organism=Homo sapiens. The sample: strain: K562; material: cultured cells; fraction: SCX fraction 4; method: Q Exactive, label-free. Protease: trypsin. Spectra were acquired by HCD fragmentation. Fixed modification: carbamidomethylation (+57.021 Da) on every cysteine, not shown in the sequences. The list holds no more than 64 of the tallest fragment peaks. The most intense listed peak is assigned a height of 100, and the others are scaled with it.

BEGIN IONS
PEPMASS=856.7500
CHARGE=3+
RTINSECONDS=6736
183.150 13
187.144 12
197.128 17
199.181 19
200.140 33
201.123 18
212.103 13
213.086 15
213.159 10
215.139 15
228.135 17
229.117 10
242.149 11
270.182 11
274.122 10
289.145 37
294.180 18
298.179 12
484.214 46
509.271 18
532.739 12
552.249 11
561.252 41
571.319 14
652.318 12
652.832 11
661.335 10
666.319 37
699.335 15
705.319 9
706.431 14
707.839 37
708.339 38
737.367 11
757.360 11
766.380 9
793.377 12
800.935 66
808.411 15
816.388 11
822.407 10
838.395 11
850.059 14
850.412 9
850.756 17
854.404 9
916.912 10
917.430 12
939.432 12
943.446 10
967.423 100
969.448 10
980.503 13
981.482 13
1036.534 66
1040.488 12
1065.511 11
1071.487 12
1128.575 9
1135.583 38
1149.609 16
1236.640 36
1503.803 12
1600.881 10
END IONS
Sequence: RAETHENEPGPLTVGDELLSQFK as its M+1 isotope (90%)
Mods: none; Elemental formula: C111H175N31O39; Calculated mass: 2566.2663 Da; Share of listed intensity explained: 63%; Backbone bonds with an ion: 10 of 22; Neutral mass: 2567.228 Da (M+1 peak)
Labelled peaks:
mz,ion
187.144,internal LT-CO
197.128,internal LT-H2O
201.123,internal TV
215.139,internal LT
289.145,b5-H2O++
294.180,y2
484.214,b8++
509.271,y4
532.739,b9++
552.249,b10-H2O++
561.252,b10++
666.319,b12++
707.839,b13-H2O++
708.339,b13-NH3++
757.360,b14-H2O++
766.380,b14++
800.935,y15++
838.395,b7
850.412,parent-H2O+++
850.756,parent-NH3+++
916.912,b17++
939.432,a8
967.423,b8
1036.534,y9
1135.583,y10
1236.640,y11
1503.803,y14
1600.881,y15